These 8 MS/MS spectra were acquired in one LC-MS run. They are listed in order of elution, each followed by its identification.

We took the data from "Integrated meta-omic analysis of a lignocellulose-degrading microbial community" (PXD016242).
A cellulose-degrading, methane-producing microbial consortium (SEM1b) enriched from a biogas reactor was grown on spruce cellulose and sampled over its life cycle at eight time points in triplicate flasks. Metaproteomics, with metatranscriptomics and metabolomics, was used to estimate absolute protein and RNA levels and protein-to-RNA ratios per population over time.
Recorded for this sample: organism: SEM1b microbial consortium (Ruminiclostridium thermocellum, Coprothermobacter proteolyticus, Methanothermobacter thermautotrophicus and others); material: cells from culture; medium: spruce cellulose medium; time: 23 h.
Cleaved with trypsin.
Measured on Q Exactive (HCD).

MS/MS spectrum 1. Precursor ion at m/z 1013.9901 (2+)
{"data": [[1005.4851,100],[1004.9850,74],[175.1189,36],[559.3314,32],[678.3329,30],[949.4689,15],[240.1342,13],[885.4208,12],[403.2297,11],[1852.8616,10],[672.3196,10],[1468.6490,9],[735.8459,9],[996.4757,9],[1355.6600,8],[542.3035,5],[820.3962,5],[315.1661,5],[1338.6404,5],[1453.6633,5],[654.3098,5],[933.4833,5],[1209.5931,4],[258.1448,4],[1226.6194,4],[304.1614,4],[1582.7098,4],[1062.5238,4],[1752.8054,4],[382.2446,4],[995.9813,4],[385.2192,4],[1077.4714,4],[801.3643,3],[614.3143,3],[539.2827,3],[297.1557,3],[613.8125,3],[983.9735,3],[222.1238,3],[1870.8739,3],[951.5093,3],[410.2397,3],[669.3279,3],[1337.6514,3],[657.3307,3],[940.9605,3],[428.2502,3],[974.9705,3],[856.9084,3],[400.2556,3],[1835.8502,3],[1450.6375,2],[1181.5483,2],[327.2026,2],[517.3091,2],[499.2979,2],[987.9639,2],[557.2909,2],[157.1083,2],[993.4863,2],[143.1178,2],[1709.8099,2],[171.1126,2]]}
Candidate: EKGLEDEFELYDRVER
Confidence: firm, 99%
Runners-up: none found
Modifications: none; Precursor error: +0.6 ppm; Backbone bonds with an ion: 12 of 15; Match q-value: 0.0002; Organism: Acetivibrio thermocellus; Observed mass: 2025.966 Da; Residues the ladder does not order: F8-E9, L10-D12
Assigned peaks:
143.1178	int GL-CO
157.1083	y1-H2O
171.1126	int GL
175.1189	y1
240.1342	b2-H2O
258.1448	b2
297.1557	b3-H2O
304.1614	y2
315.1661	b3
385.2192	y3-H2O
400.2556	a4
403.2297	y3
410.2397	b4-H2O
428.2502	b4
539.2827	b5-H2O
542.3035	y4-NH3
557.2909	b5
559.3314	y4
613.8125	y9 2+
614.3143	y9 2+ 13C
654.3098	b6-H2O
657.3307	y5-NH3
669.3279	y10-H2O 2+
672.3196	b6
678.3329	y10 2+
735.8459	y11 2+
801.3643	b7
820.3962	y6-NH3
856.9084	y13 2+
885.4208	y14 2+
933.4833	y7-NH3
940.9605	y15-NH3 2+
949.4689	y15 2+
1004.9850	parent-H2O 2+
1005.4851	parent-NH3 2+
1062.5238	y8-NH3
1077.4714	b9
1209.5931	y9-NH3
1226.6194	y9
1337.6514	y10-H2O
1338.6404	y10-NH3
1355.6600	y10
1450.6375	b12-H2O
1453.6633	y11-NH3
1468.6490	b12
1582.7098	y12-NH3
1752.8054	y14-NH3
1852.8616	b15

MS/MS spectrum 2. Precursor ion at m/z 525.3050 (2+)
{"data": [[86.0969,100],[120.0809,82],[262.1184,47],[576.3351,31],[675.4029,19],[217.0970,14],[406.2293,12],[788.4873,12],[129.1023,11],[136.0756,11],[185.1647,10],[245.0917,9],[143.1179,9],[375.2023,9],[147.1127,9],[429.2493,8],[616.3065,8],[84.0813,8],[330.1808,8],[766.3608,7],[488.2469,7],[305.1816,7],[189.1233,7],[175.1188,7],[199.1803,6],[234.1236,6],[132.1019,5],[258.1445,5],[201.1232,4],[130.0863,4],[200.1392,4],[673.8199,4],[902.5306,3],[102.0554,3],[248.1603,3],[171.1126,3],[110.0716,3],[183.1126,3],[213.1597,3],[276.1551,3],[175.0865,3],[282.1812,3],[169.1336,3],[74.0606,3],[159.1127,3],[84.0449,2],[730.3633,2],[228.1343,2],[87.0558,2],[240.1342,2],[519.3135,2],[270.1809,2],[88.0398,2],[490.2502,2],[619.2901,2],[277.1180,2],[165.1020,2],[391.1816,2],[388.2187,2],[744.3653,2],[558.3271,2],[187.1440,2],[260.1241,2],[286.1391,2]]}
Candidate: FNLVGITGTK
Confidence: firm, 99%
Runners-up: none found
Modifications: none; Precursor error: +3.6 ppm; Backbone bonds with an ion: 9 of 9; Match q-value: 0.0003; Organism: Acetivibrio thermocellus; Observed mass: 1048.595 Da; Residues the ladder does not order: none
Assigned peaks:
74.0606	Imm-T
84.0813	Imm-K-NH3
86.0969	Imm-L/I
87.0558	Imm-N
120.0809	Imm-F
129.1023	y1-H2O
130.0863	y1-NH3
143.1179	int GI-CO
147.1127	y1
171.1126	int GI
185.1647	int LV-CO
200.1392	int NL-CO
213.1597	int LV
228.1343	int NL
234.1236	a2
245.0917	b2-NH3
248.1603	y2
260.1241	int TGT
262.1184	b2
270.1809	int LVG
305.1816	y3
375.2023	b3
388.2187	y4-H2O
406.2293	y4
519.3135	y5
558.3271	y6-H2O
576.3351	y6
675.4029	y7
788.4873	y8
902.5306	y9

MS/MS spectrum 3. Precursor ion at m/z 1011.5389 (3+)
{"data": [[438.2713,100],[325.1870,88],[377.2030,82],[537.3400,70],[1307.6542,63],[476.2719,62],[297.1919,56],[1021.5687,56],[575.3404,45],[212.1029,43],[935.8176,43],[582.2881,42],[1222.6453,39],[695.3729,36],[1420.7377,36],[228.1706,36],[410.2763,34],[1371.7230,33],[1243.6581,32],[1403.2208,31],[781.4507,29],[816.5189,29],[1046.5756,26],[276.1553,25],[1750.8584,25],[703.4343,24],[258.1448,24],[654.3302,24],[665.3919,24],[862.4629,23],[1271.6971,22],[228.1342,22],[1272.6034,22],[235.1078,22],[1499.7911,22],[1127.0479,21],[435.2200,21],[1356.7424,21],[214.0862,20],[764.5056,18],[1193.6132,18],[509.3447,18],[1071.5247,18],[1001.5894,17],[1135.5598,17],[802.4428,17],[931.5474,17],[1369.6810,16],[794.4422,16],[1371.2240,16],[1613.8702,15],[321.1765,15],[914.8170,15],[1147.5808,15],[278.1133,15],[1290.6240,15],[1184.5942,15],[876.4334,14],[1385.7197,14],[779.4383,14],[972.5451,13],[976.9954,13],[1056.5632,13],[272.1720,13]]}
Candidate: KVPGGLLVQNYNSELLNM[Oxidation]DDLKVVTEK
Confidence: firm, 99%
Runners-up: none found
Modifications: oxidation on M18; Precursor error: +1.6 ppm; Backbone bonds with an ion: 15 of 26; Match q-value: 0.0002; Organism: Acetivibrio thermocellus; Observed mass: 3031.595 Da; Residues the ladder does not order: K1-V2, P3-L7, Q9-E14, E26-K27
Assigned peaks:
212.1029	int PGG
228.1342	int GGL
228.1706	b2
258.1448	y2-H2O
276.1553	y2
325.1870	int PGGL
377.2030	y3
438.2713	b9-NH3 2+
476.2719	y4
537.3400	int PGGLLV
575.3404	y5
654.3302	y11 2+
703.4343	y6
764.5056	b8
816.5189	y7
931.5474	y8
935.8176	y25 3+
1046.5756	y9
1184.5942	y20 2+
1193.6132	y10
1243.6581	y11-CH4SO
1290.6240	y11-NH3
1307.6542	y11
1356.7424	y12-CH4SO
1371.2240	y25-CH4SO 2+
1371.7230	y25-CH4SO 2+ 13C
1403.2208	y25 2+
1420.7377	y12
1499.7911	b14

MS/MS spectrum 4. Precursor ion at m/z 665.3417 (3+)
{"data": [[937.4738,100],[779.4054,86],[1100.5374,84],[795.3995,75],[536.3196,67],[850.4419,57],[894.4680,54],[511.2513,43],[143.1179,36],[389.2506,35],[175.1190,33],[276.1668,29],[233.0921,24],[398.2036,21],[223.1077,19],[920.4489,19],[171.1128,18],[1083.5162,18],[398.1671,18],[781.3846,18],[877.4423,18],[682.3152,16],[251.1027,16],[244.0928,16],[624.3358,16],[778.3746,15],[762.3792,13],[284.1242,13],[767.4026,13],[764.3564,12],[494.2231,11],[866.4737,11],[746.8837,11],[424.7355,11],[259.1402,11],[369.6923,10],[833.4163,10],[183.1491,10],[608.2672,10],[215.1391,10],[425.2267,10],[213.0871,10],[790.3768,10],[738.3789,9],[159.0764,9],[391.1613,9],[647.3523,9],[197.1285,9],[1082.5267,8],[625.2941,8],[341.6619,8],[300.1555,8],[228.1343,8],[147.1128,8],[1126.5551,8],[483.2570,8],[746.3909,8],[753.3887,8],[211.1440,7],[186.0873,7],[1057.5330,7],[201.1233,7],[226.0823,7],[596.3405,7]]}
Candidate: IPGENLNGVYSANEFLTR
Confidence: firm, 98%
Runners-up: none found
Modifications: none; Precursor error: +6.4 ppm; Backbone bonds with an ion: 13 of 17; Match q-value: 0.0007; Observed mass: 1993.003 Da; Residues the ladder does not order: I1-P2, G3-N5, N13-E14
Assigned peaks:
159.0764	int SA
175.1190	y1
183.1491	a2
186.0873	int AN
197.1285	int LT-H2O
211.1440	b2
215.1391	int LT
223.1077	int YS-CO
226.0823	int EN-H2O
228.1343	int NL
233.0921	int YS-H2O
244.0928	int EN
251.1027	int YS
259.1402	y2-NH3
276.1668	y2
284.1242	int PGE
389.2506	y3
391.1613	int NEF
398.1671	int PGEN
483.2570	a5
494.2231	b5-NH3
511.2513	b5
536.3196	y4
596.3405	a6
624.3358	b6
625.2941	int PGENLN
647.3523	y5-H2O
738.3789	b7
762.3792	y6-NH3
767.4026	a8
778.3746	b8-NH3
779.4054	y6
795.3995	b8
833.4163	y7-NH3
850.4419	y7
866.4737	a9
877.4423	b9-NH3
894.4680	b9
920.4489	y8-NH3
937.4738	y8
1057.5330	b10
1082.5267	y9-H2O
1083.5162	y9-NH3
1100.5374	y9
1126.5551	b11-H2O

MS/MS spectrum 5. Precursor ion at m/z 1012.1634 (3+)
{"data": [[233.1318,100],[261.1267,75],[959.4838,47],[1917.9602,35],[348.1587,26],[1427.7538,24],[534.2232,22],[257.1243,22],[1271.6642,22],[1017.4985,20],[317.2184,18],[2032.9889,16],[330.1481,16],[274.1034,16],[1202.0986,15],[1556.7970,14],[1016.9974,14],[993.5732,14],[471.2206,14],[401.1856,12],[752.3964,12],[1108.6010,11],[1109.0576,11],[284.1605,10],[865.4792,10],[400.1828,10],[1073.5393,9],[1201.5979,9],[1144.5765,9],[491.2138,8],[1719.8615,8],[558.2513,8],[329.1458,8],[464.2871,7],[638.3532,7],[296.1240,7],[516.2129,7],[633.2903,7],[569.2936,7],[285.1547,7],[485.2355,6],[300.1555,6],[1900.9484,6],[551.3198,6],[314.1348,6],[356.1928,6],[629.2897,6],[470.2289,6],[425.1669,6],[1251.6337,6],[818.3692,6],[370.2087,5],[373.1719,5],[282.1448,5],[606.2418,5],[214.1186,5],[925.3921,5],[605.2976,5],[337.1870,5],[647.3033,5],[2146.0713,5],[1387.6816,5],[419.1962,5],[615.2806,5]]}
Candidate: M[Oxidation]LSADVNAAIDPTYEGVYDKLNSSFIGK
Confidence: firm, 99%
Runners-up: none found
Modifications: oxidation on M1; Precursor error: +1.4 ppm; Backbone bonds with an ion: 22 of 27; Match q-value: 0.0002; Organism: Acetivibrio thermocellus; Observed mass: 3033.468 Da; Residues the ladder does not order: M1-L2, P12-T13, G16-V17, I26-K28
Assigned peaks:
214.1186	int VN
233.1318	a2
257.1243	int NAA
261.1267	b2
274.1034	int SAD
284.1605	b3-CH4SO
285.1547	int VNA
296.1240	int DPT-H2O
300.1555	int AID
314.1348	int DPT
317.2184	y3
329.1458	int DVN
330.1481	b3-H2O
348.1587	b3
356.1928	int VNAA
370.2087	int NAAI
373.1719	int SADV
400.1828	int ADVN
401.1856	b4-H2O
419.1962	b4
464.2871	y4
491.2138	int PTYE
516.2129	b5-H2O
534.2232	b5
551.3198	y5
569.2936	b6-CH4SO
605.2976	a6
615.2806	b6-H2O
633.2903	b6
638.3532	y6
647.3033	int PTYEGV
752.3964	y7
818.3692	b8
865.4792	y8
959.4838	y17 2+
993.5732	y9
1016.9974	y18 2+
1017.4985	y18 2+ 13C
1073.5393	y19 2+
1108.6010	y10
1109.0576	y20 2+
1144.5765	y21 2+
1201.5979	y22 2+
1202.0986	y22 2+ 13C
1271.6642	y11
1387.6816	y26 2+
1427.7538	y13
1556.7970	y14
1719.8615	y15
1900.9484	y17-NH3
1917.9602	y17
2032.9889	y18
2146.0713	y19

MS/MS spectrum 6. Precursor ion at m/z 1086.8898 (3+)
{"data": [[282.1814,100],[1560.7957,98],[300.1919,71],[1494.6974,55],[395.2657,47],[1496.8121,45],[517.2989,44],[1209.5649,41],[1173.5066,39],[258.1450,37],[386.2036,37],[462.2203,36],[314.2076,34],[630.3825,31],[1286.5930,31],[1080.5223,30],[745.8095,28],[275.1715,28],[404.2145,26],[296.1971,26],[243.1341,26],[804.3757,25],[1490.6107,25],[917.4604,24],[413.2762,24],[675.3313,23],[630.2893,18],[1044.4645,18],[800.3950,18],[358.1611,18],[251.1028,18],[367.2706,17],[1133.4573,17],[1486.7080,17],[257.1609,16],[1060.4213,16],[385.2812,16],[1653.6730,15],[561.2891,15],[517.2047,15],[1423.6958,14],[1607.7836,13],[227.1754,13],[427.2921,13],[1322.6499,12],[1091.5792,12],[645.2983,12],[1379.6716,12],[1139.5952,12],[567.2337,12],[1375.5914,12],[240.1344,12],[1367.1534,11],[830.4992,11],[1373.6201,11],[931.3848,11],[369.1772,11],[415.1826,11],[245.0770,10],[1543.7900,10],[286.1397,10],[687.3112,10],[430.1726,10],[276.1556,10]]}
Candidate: VLSILEDEGLSYEHIPSGIDNM[Oxidation]SIIIEQK
Confidence: good, 90%
Runners-up: none found
Modifications: oxidation on M22; Precursor error: +3.0 ppm; Backbone bonds with an ion: 10 of 28; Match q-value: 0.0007; Organism: Acetivibrio thermocellus; Observed mass: 3257.648 Da; Residues the ladder does not order: V1-S3, E6-I15, P16-D20, N21-M22, S23-I24, Q28-K29
Assigned peaks:
257.1609	y2-H2O
258.1450	y2-NH3
275.1715	y2
282.1814	b3-H2O
286.1397	int GID
296.1971	int LSI-H2O
300.1919	b3
314.2076	int LSI
358.1611	int LED
385.2812	a4
386.2036	y3-H2O
395.2657	b4-H2O
404.2145	y3
413.2762	b4
415.1826	int DEGL
427.2921	int LSIL
430.1726	int YEH
517.2047	int SYEH
517.2989	y4
630.3825	y5
830.4992	y7
1091.5792	y9
1367.1534	y24 2+
1423.6958	y25 2+
1560.7957	y14

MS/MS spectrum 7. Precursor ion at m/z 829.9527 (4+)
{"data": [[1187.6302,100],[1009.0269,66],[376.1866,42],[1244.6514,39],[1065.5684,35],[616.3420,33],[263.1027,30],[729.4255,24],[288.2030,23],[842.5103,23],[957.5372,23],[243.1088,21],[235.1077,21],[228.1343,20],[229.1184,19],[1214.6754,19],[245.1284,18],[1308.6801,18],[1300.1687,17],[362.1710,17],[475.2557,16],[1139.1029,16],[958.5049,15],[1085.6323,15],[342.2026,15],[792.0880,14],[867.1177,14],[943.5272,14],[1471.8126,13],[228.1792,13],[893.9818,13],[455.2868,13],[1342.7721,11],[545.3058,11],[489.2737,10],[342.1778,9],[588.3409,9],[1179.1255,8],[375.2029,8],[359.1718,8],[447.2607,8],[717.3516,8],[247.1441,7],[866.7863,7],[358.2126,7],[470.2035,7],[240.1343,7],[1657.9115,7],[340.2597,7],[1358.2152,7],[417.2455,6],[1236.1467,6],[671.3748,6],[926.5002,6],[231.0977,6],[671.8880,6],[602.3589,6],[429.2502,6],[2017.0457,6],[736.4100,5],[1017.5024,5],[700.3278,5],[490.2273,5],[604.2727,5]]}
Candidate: LLLDFVQNPFITEESVEKEKDIIAQEIR
Confidence: firm, 99%
Runners-up: none found
Modifications: none; Precursor error: +6.5 ppm; Backbone bonds with an ion: 23 of 27; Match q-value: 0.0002; Organism: Acetivibrio thermocellus; Observed mass: 3315.782 Da; Residues the ladder does not order: S15-V16, I27-R28
Assigned peaks:
228.1343	int VQ
229.1184	int LD
231.0977	int TE
235.1077	int DF-CO
243.1088	int QN
245.1284	int PF
247.1441	int FV
263.1027	int DF
288.2030	y2
340.2597	b3
342.1778	int VQN
342.2026	int LLD
358.2126	int PFI
359.1718	int NPF
362.1710	int DFV
375.2029	int FVQ
376.1866	int LDF
417.2455	y3
455.2868	b4
475.2557	int LDFV
489.2737	int LLDF
490.2273	int DFVQ
545.3058	y4
602.3589	b5
616.3420	y5
671.8880	y11 2+
729.4255	y6
736.4100	y12 2+
792.0880	y20 3+
842.5103	y7
893.9818	y15 2+
926.5002	b8-NH3
943.5272	b8
957.5372	y8
958.5049	y16 2+
1009.0269	y17 2+
1065.5684	y18 2+
1085.6323	y9
1139.1029	y19 2+
1179.1255	y20-NH3 2+
1214.6754	y10
1236.1467	y21-NH3 2+
1244.6514	y21 2+
1300.1687	y22-NH3 2+
1308.6801	y22 2+
1342.7721	y11
1358.2152	y23 2+
1471.8126	y12
1657.9115	y14
2017.0457	y17

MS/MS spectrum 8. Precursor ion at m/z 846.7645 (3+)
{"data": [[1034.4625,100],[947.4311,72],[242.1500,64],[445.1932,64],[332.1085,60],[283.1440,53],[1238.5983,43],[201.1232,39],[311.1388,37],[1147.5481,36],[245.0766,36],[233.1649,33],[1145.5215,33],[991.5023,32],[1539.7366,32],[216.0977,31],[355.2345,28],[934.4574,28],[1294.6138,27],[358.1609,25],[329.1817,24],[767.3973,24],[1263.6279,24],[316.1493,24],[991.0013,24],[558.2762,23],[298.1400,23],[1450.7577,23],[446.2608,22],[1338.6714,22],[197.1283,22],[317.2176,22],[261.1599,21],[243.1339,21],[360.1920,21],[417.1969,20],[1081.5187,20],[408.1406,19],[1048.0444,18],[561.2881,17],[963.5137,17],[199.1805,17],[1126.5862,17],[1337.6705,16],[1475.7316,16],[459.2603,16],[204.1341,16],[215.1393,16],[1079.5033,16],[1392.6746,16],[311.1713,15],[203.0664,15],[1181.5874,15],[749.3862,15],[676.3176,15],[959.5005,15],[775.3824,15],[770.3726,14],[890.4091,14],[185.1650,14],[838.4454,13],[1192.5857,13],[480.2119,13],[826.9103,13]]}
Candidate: ISEDILSQIFQALDDLEKEM[Oxidation]GK
Confidence: good, 90%
Runners-up: none found
Modifications: oxidation on M20; Precursor error: +5.7 ppm; Backbone bonds with an ion: 9 of 21; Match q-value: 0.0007; Organism: Tepidanaerobacter acetatoxydans; Observed mass: 2537.272 Da; Residues the ladder does not order: I1-S2, E3-D4, S7-Q8, Q11-K18, E19-M20, G21-K22
Assigned peaks:
201.1232	b2
204.1341	y2
417.1969	a4
445.1932	b4
480.2119	y4
558.2762	b5
770.3726	y13 2+
826.9103	y14 2+
934.4574	y16 2+
991.0013	y17 2+
991.5023	y17 2+ 13C
1392.6746	y12
1475.7316	y13-CH4SO
1539.7366	y13